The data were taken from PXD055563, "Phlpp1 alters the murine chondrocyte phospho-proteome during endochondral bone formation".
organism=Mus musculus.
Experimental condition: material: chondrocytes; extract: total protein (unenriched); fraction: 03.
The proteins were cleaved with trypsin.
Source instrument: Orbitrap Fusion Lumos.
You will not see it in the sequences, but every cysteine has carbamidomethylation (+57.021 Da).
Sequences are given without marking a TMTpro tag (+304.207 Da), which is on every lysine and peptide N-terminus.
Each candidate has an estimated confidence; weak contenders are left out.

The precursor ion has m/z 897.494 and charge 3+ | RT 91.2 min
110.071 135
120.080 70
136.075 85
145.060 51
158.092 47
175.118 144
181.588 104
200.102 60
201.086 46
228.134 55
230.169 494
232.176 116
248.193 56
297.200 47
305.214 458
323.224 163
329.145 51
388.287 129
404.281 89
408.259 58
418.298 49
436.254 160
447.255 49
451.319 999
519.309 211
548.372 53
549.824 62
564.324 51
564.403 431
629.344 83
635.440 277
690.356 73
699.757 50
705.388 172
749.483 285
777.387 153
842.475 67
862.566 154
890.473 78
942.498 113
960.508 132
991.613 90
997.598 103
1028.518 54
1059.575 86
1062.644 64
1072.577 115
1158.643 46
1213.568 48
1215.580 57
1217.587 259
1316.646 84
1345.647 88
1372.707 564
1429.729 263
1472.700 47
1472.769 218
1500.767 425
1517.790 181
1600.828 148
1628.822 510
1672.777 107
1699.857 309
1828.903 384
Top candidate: MKEEMDGAQAELNALK
Confidence in the match: 99%
Not ruled out: none close
Theoretical neutral mass: 2689.4601 Da
Intensity explained: 60%
Cleavages seen: 13 of 15
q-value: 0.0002
Protein: Tumor susceptibility gene 101 protein (Tsg101, Q61187)
Order not fixed by the main ion series: K2-E3, E4-M5
Matched peaks: y1 at 451.32, b6 at 1372.71, b9 at 1628.82, tag ion at 305.21, y2 at 564.40, b8 at 1500.77, b11 at 1828.90, b10 at 1699.86, y4 at 749.48, y3 at 635.44, b7 at 1429.73, a8 at 1472.77, b1 at 436.25, y5 at 862.57, a9 at 1600.83, b3 at 997.60, y6 at 991.61, b5²⁺ at 629.34, y7 at 1062.64, AQ internal at 200.10, a1 at 408.26, LN internal at 228.13, b13²⁺ at 1028.52, QAE internal at 329.15, AE internal at 201.09